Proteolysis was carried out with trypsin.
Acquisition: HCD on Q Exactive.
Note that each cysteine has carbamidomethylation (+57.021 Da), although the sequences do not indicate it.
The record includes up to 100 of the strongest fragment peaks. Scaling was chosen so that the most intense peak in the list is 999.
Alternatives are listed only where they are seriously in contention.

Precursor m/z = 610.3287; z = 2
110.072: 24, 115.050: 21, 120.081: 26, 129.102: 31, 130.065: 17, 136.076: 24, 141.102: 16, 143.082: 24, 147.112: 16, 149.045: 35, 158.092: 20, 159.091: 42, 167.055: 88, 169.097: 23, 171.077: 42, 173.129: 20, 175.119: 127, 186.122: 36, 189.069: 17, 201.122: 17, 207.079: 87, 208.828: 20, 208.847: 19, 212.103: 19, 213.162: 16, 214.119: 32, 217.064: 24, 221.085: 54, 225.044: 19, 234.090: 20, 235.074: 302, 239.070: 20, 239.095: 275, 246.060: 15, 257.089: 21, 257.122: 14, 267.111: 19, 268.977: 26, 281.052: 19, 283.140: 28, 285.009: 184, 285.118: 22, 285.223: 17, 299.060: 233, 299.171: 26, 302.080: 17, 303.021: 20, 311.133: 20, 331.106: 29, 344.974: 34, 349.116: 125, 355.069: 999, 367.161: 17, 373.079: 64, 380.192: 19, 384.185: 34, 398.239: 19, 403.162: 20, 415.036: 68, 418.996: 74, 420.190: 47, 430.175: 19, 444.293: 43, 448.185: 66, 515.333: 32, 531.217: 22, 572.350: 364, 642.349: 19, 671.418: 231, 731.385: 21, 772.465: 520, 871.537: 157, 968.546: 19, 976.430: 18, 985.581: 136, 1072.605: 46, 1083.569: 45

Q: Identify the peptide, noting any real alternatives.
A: M[Oxidation]SNVTVGAGLVR [confident]

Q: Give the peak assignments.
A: {"158.092": "y1-NH3", "171.077": "b2-CH4SO", "173.129": "internal-VT-CO", "175.119": "y1", "186.122": "internal-NV-CO", "201.122": "internal-VT", "207.079": "a2", "213.162": "internal-LV", "214.119": "internal-NV", "217.064": "b2-H2O", "235.074": "b2", "285.118": "b3-CH4SO", "299.171": "internal-GAGL", "331.106": "b3-H2O", "349.116": "b3", "384.185": "b4-CH4SO", "420.190": "a4", "430.175": "b4-H2O", "444.293": "y4", "448.185": "b4", "515.333": "y5", "531.217": "b5-H2O", "572.350": "y6", "671.418": "y7", "772.465": "y8", "871.537": "y9", "968.546": "y10-NH3", "985.581": "y10", "1072.605": "y11"}

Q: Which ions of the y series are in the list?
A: y1, y4, y5, y6, y7, y8, y9, y10 and y11.